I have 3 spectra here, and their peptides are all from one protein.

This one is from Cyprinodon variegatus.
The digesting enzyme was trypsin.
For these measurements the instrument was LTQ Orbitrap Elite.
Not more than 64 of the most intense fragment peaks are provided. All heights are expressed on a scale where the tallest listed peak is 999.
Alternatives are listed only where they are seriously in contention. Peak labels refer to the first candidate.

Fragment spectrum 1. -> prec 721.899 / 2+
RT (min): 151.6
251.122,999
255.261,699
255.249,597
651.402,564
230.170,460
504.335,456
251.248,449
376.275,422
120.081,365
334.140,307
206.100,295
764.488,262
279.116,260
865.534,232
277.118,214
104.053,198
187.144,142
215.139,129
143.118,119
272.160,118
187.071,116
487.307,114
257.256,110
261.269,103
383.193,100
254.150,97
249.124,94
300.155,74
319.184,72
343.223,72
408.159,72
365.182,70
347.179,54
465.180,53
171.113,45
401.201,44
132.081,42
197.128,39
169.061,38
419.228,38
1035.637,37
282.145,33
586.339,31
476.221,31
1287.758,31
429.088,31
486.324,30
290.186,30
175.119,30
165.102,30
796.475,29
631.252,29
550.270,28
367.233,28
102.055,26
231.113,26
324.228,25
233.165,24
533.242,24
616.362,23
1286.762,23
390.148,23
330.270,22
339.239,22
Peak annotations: 376.275 is y1, 504.335 is y2, 651.402 is y3, 764.488 is y4, 865.534 is y5, 1035.637 is y7, 279.116 is b2, 408.159 is b3, 465.180 is b4, 486.324 is y2-18, 487.307 is y2-17, 390.148 is b3-18, 251.122 is a2, 143.118 is int. GL-28, 169.061 is int. EG-18, 171.113 is int. GL, 187.071 is int. EG, 187.144 is int. LT-28, 197.128 is int. LT-18, 215.139 is int. LT, 249.124 is int. FE-28, 254.150 is int. GLT-18, 272.160 is int. GLT, 277.118 is int. FE, 282.145 is int. EGL-18, 300.155 is int. EGL, 334.140 is int. FEG, 401.201 is int. EGLT, 102.055 is E immonium, 104.053 is M immonium, 120.081 is F immonium, 230.170 is whole tag
Putative peptide: MFEGLTLFQK[TMT6plex]
Reliability: 0.99
Close rivals: none

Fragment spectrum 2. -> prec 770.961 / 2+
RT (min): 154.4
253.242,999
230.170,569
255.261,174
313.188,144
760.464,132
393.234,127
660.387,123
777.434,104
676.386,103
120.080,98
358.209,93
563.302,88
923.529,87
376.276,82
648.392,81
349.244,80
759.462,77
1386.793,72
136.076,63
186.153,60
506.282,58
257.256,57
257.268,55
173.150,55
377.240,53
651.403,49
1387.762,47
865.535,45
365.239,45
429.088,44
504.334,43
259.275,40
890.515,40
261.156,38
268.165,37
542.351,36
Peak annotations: 376.276 is y1, 504.334 is y2, 651.403 is y3, 865.535 is y5, 377.240 is b1, 506.282 is b2, 563.302 is b3, 676.386 is b4, 777.434 is b5, 890.515 is b6, 349.244 is a1, 648.392 is a4, 120.080 is F immonium, 230.170 is whole tag
Putative peptide: [TMT6plex]-FEGLTLFQK[TMT6plex]
Reliability: 0.99
Close rivals: none

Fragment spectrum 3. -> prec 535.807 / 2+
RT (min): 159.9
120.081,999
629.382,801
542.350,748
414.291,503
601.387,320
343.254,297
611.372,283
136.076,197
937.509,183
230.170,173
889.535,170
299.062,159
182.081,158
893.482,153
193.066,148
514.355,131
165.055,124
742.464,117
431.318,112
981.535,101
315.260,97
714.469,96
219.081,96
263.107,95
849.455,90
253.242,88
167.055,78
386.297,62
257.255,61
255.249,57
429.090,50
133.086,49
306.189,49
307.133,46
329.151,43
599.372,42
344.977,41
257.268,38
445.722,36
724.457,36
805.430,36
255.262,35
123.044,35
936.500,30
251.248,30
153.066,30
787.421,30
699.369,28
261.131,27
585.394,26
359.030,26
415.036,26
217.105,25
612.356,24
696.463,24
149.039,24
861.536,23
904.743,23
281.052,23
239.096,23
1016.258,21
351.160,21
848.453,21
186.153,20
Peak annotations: 182.081 is y1, 329.151 is y2, 343.254 is b1, 414.291 is b2, 542.350 is b3, 629.382 is b4, 742.464 is b5, 889.535 is b6, 611.372 is b4-18, 612.356 is b4-17, 724.457 is b5-18, 315.260 is a1, 386.297 is a2, 514.355 is a3, 601.387 is a4, 714.469 is a5, 861.536 is a6, 120.081 is F immonium, 136.076 is Y immonium, 230.170 is whole tag
Putative peptide: [TMT6plex]-LAQSLFY
Reliability: 0.99
Close rivals: none

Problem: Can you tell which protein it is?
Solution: Glutathione S-transferase rho (A0A3Q2E7J5).

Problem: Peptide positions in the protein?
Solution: MFEGLTLFQK (148-157), FEGLTLFQK (149-157), LAQSLFY (158-164).

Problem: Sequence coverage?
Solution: Together they cover 17 out of 268 residues (6%).